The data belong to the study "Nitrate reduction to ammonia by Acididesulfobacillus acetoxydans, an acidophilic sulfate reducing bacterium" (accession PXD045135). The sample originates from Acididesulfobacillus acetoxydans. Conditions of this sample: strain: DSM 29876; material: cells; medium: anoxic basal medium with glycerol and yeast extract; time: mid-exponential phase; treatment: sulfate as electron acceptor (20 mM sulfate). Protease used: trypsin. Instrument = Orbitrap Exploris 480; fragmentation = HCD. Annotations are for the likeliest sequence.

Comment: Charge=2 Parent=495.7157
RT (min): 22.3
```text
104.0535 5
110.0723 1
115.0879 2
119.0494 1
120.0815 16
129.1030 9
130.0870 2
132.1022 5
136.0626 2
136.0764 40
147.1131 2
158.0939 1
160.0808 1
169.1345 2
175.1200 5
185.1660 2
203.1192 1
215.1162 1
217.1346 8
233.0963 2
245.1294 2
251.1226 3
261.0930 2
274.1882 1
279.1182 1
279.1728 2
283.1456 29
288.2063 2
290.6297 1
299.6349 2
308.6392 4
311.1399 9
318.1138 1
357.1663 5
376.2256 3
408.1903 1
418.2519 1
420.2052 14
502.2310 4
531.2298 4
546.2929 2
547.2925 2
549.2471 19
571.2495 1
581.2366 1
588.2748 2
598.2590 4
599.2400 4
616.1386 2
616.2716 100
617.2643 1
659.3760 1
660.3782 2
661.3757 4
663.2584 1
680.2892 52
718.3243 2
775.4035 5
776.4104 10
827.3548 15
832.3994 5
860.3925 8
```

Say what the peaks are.
  175.1200 y1
  420.2052 y4
  549.2471 y5
  680.2892 y6
  827.3548 y7
  311.1399 b2
  158.0939 y1-NH3
  215.1162 y2-NH3
  663.2584 y6-NH3
  283.1456 a2
  233.0963 int(ME-CO)
  251.1226 int(FM-CO)
  261.0930 int(ME)
  279.1182 int(FM)
  318.1138 int(MEG)
  104.0535 imm M
  120.0815 imm F
  136.0764 imm Y

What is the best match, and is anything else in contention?
YFMEGMGR - very strong, 99%
Looks chimeric with: ERSENPFL (2+, m/z 496.25): y1 132.1022, y2 279.1728, y3 376.2256, b4 502.2310, b5 616.2716, b7 860.3925